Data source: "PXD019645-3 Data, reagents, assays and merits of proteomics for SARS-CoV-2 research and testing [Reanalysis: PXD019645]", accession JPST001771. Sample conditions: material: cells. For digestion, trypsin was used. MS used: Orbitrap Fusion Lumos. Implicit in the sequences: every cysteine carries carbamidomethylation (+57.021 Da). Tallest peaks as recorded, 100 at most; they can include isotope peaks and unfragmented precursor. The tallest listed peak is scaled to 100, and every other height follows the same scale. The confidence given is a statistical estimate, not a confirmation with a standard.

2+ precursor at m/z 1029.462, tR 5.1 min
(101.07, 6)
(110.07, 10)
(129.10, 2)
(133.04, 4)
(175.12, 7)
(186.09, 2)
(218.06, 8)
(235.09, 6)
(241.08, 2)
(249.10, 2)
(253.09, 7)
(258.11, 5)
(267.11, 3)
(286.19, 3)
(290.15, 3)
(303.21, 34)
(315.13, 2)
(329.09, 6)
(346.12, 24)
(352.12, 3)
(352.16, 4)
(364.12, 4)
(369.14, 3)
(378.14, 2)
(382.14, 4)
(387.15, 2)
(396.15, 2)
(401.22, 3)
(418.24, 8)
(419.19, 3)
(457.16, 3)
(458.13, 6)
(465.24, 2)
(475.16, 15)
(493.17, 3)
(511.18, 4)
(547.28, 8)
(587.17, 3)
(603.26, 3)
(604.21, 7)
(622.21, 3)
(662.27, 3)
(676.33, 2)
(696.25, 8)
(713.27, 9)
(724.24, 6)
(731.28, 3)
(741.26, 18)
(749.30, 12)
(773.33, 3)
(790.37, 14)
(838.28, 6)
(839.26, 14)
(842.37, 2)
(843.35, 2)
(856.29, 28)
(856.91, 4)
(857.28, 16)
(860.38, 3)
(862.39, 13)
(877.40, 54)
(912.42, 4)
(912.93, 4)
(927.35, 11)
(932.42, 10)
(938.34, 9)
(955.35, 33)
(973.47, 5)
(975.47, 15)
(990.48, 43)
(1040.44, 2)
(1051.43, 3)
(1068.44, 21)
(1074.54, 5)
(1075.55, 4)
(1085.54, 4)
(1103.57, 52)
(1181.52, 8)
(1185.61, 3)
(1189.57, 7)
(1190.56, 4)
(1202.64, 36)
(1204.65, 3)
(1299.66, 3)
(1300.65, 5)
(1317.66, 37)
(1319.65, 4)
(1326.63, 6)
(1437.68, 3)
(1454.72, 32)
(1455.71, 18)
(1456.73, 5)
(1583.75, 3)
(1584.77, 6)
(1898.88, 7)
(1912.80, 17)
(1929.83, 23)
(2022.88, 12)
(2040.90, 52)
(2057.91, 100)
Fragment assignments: y2 303.21; y3 418.24; y4 547.28; y5 676.33; y6 790.37; y7 877.40; y8 990.48; y9 1103.57; y10 1202.64; y11 1317.66; y12 1454.72; y13 1583.75; y14++ 856.91; b2 218.06; b3 346.12; b4 475.16; b5 604.21; b6 741.26; b7 856.29; b8 955.35; b9 1068.44; b10 1181.52; y1-H2O 129.10; y2-NH3 286.19; y3-NH3 401.22; y7-NH3 860.38; y10-NH3 1185.61; y15-NH3++ 912.42; b3-NH3 329.09; b4-NH3 458.13; b5-NH3 587.17; b6-NH3 724.24; b7-H2O 838.28; b7-NH3 839.26; b8-NH3 938.34; a1 133.04; a6 713.27; a9 1040.44; precursor 2057.91; internal GQ 186.09; internal EH-H2O 249.10; internal HD 253.09; internal QE 258.11; internal EH 267.11; internal GQE 315.13; internal HDV 352.16; internal EHD-H2O 364.12; internal QEE-H2O 369.14; internal EHD 382.14; internal QEE 387.15; internal HDVL 465.24; internal EEHD 511.18; immonium Q 101.07; immonium H 110.07; y15-NH3++ isotope 912.93
Candidate peptides:
  CGQEEHDVLLSNEEDRK 0.99
Mods: only the fixed ones; Elemental formula: C82H132N26O34S; Bonds covered: 14 of 16